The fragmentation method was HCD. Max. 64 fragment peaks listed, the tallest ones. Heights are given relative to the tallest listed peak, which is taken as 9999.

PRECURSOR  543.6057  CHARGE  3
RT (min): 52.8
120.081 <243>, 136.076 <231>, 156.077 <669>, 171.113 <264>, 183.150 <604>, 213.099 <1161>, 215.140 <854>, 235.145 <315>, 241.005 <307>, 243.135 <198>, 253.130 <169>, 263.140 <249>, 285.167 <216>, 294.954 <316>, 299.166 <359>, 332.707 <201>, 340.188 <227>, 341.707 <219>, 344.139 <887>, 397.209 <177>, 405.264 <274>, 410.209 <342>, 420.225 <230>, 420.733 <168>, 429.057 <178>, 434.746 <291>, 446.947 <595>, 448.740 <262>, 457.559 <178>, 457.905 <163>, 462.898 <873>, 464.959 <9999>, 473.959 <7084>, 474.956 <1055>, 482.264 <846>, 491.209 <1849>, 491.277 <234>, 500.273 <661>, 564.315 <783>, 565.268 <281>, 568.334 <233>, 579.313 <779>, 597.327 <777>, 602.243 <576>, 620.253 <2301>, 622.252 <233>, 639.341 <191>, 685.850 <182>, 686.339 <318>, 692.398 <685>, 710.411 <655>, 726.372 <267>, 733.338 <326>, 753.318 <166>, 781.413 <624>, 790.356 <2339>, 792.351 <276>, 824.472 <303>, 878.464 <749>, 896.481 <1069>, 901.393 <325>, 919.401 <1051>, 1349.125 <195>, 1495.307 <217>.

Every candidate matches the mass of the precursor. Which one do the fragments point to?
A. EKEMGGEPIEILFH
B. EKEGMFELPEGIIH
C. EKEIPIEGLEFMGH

Choose C, EKEIPIEGLEFMGH.

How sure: 99%
Peaks accounted for:
| m/z | ion |
|---|---|
| 790.356 | y7 |
| 620.253 | y5 |
| 491.209 | y4 |
| 213.099 | y2 |
| 896.481 | b8 |
| 919.401 | y8 |
| 344.139 | y3 |
| 482.264 | b4-H2O |
| 579.313 | b5-H2O |
| 597.327 | b5 |
| 878.464 | b8-H2O |
| 692.398 | b6-H2O |
| 156.077 | y1 |
| 500.273 | b4 |
| 710.411 | b6 |
| 602.243 | y5-H2O |
| 299.166 | b5^2 |
| 733.338 | y6 |
| 901.393 | y8-H2O |
| 686.339 | y12^2 |
| 565.268 | y10^2 |
| 448.740 | b8^2 |
| 120.081 | imm F |
| 420.225 | b7^2 |
| 340.188 | EIP internal |
| 397.209 | PIEG internal |